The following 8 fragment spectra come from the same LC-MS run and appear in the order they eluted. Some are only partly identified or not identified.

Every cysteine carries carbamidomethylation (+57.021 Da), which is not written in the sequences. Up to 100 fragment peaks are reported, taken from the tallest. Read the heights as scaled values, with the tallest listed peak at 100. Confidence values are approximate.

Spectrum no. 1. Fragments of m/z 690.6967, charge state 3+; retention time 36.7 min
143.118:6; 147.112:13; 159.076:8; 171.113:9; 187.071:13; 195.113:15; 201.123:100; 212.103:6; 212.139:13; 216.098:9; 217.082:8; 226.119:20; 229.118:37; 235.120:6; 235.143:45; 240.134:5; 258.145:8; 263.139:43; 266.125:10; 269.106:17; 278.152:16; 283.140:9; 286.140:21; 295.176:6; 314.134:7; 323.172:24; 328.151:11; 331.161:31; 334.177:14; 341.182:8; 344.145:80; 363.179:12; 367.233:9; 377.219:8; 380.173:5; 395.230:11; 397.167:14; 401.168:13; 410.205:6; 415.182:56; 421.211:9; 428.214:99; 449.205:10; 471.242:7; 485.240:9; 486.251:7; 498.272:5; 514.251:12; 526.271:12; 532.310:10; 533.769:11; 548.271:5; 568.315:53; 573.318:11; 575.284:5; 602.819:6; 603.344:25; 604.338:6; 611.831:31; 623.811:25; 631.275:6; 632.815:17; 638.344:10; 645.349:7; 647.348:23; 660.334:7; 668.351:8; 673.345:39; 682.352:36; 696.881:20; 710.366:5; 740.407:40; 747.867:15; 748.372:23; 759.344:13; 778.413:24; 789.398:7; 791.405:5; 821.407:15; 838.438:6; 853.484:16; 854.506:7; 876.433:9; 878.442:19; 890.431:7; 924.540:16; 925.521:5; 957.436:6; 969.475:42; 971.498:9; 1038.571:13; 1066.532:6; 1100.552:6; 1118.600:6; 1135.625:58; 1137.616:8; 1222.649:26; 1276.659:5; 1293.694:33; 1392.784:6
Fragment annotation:
147.11,y1 +K
532.31,y5
603.34,y6 +A
740.41,y7 +H
853.48,y8 +L
924.54,y9 +A
1038.57,y10 +N
1135.63,y11 +P
568.32,y11^2
1222.65,y12 +S
611.83,y12^2
1293.69,y13 +A
647.35,y13^2
696.88,y14^2 +V
778.41,y15^2 +Y
229.12,b2 +DI
344.15,b3 +D
415.18,b4 +A
514.25,b5 +V
258.15,y5-NH3^2
1118.60,y11-NH3
602.82,y12-H2O^2
1276.66,y13-NH3
638.34,y13-H2O^2
397.17,b4-H2O
201.12,a2
143.12,internal AV-CO
159.08,internal AS
171.11,internal AV
187.07,internal DA
212.10,internal PN
216.10,internal QS
235.14,internal VY-CO
263.14,internal VY
266.13,internal HAG
283.14,internal PNA
286.14,internal DAV
334.18,internal AVY
421.21,internal YVAS
449.21,internal DAVY
Sequence: DIDAVYVASPNALHAGQSIK isolated at M+1 (99%)
Calculated monoisotopic mass: 2068.0589 Da
Bond coverage: 15 of 19
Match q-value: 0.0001
Taxon: Anaerostipes caccae
Order not fixed by the main ion series: D1-I2, G16-I19

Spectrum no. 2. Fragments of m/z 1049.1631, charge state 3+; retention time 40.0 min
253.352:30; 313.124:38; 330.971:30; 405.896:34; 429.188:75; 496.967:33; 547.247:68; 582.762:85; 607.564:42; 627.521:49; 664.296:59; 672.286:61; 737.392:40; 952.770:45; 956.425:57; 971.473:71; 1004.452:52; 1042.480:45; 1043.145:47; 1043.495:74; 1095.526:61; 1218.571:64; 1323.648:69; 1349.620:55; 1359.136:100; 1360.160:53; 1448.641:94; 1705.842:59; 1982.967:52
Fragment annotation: no assignments
Sequence: none found

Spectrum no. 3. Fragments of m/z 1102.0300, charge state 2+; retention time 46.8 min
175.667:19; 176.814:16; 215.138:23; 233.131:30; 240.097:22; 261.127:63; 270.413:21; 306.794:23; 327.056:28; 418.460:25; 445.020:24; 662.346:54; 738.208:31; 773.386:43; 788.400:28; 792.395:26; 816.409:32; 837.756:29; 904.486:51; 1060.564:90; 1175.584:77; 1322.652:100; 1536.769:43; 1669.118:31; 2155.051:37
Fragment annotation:
662.35,y6
904.49,y8 +IE
1060.56,y10 +GV
1175.58,y11 +D
1322.65,y12 +F
261.13,b2 +M(+15.99)L
773.39,y7-H2O
233.13,a2
Sequence: M(+15.99)LSGDFNVFDGVIETNDGKK isolated at M+1 (90%)
Calculated monoisotopic mass: 2201.0310 Da
Bond coverage: 6 of 19
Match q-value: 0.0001
Taxon: Anaerostipes caccae
Order not fixed by the main ion series: M1-L2, S3-V8, G11-V12, I13-E14, T15-K20

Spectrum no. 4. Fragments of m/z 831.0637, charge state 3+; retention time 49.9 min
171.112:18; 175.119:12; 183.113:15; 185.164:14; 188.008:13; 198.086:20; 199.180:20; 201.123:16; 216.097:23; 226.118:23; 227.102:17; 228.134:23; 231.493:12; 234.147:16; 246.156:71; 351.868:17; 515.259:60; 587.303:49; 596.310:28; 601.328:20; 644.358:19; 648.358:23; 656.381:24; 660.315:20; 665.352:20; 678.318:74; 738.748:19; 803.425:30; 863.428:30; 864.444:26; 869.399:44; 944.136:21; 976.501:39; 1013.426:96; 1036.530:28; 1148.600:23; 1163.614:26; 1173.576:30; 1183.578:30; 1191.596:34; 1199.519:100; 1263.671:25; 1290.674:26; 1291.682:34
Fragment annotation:
175.12,y1 +R
246.16,y2 +A
515.26,y5 +PGD
678.32,y6 +Y
1013.43,y9 +GYD
1199.52,y10 +W
863.43,b7
976.50,b8 +L
1191.60,b10 +NT
596.31,b10^2
1290.67,b11 +V
660.32,y6-H2O
1173.58,b10-H2O
587.30,b10-H2O^2
183.11,internal TV-H2O
198.09,internal NT-H2O
201.12,internal TV
216.10,internal NT
228.13,internal LN
1291.68,b11+i
Sequence: VYSREDLLNTVWGYDYPGDAR isolated at M+2 (90%)
Calculated monoisotopic mass: 2488.1659 Da
Bond coverage: 9 of 20
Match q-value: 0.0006
Taxon: Anaerostipes caccae
Order not fixed by the main ion series: V1-L7, N9-T10, G13-D15, P17-D19

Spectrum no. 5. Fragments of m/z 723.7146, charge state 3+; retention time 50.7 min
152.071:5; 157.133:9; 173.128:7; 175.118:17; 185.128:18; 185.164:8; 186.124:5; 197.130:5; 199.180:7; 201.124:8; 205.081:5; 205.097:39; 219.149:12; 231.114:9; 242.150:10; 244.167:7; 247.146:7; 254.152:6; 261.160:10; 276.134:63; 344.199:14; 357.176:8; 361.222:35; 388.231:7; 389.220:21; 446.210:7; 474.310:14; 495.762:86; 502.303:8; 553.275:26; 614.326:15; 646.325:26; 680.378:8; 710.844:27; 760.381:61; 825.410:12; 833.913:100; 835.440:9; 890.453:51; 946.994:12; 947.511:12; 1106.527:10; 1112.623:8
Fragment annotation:
175.12,y1 +R
388.23,y4 +AAA
614.33,y6 +PE
495.76,y9^2 +GYR
553.28,y10^2 +N(+0.98)
646.33,y12^2 +SV
710.84,y13^2 +E
760.38,y14^2 +V
833.91,y15^2 +F
890.45,y16^2 +L
946.99,y17^2 +L
205.10,b2 +FG
276.13,b3 +A
389.22,b4 +L
502.30,b5 +L
825.41,y15-NH3^2
361.22,a4
474.31,a5
157.13,internal AL-CO
185.13,internal AL
219.15,internal FV-CO
242.15,internal GAL
247.15,internal FV
261.16,internal LF
Sequence: FGALLFVESVN(+0.98)GYRPEAAAR isolated at M+1 (90%)
Calculated monoisotopic mass: 2167.1062 Da
Bond coverage: 12 of 19
Taxon: Anaerostipes caccae
Order not fixed by the main ion series: F1-G2, S9-V10, G12-R14, P15-E16

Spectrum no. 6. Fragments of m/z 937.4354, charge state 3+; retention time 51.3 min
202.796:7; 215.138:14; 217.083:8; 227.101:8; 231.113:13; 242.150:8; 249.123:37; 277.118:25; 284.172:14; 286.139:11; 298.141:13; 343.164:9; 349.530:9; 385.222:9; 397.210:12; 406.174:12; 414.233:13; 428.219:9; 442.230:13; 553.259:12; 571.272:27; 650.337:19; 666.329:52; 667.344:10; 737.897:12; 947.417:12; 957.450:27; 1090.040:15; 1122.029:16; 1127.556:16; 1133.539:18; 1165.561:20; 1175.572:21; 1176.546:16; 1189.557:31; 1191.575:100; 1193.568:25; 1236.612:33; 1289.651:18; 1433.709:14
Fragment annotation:
284.17,y2 +HK
385.22,y3 +T
414.23,y7^2
1289.65,y11
957.45,y16^2
1193.57,y21^2
277.12,b2 +EF
406.17,b3-H2O
249.12,a2
Sequence: EFFGSSQLSQFM(+15.99)DHNNPLSELTHK isolated at M+1 (80%)

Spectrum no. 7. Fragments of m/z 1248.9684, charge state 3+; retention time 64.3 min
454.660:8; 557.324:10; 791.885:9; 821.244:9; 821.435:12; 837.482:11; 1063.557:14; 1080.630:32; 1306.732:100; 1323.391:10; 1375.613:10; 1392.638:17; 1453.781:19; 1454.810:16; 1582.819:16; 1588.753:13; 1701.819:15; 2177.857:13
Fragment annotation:
557.32,y5
1080.63,y10
1306.73,y12 +PE
1453.78,y13 +F
1582.82,y14 +E
1392.64,b13
1588.75,b15 +PV
1701.82,b16 +I
1375.61,b13-NH3
Sequence: ITATGDTICDEKSPVILESMEFPEPVIDVAIEPK isolated at M+1 (60%)

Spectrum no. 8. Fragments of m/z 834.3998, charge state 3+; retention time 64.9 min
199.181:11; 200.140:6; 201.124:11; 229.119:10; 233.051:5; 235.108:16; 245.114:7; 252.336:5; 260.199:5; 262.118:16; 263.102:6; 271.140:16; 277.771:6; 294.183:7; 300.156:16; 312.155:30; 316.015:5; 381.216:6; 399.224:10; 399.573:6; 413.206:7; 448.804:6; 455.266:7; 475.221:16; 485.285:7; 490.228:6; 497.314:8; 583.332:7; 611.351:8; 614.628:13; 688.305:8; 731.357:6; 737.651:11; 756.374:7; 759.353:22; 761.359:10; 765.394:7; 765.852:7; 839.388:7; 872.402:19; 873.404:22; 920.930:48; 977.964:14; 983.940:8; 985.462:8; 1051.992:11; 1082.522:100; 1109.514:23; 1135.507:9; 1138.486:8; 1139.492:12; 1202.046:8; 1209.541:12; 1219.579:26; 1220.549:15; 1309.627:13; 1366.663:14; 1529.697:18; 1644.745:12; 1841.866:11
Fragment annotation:
294.18,y2 +FK
985.46,y8
1082.52,y9 +P
1219.58,y10 +H
1366.66,y11 +F
1529.70,y12 +Y
1644.75,y13 +D
872.40,y14^2 +V
920.93,y15^2 +P
977.96,y16^2 +N
399.22,b4
381.22,b4-H2O
300.16,internal AID
312.16,internal PVD
475.22,internal PVDY
490.23,internal IDFN
Sequence: VAIDFNPVDYFHPLSECTTFK isolated at M+1 (60%); else VAIDFN(+0.98)PVDYFHPLSECTTFK (40%)
The 1 Da shift has two readings: isotope or deamidation.
Taxon: Anaerostipes caccae

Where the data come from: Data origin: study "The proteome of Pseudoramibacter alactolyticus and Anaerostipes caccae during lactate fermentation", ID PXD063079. Organisms in this study: Anaerostipes caccae and Pseudoramibacter alactolyticus. For digestion, trypsin was used. MS instrument: Q Exactive | fragmentation: HCD.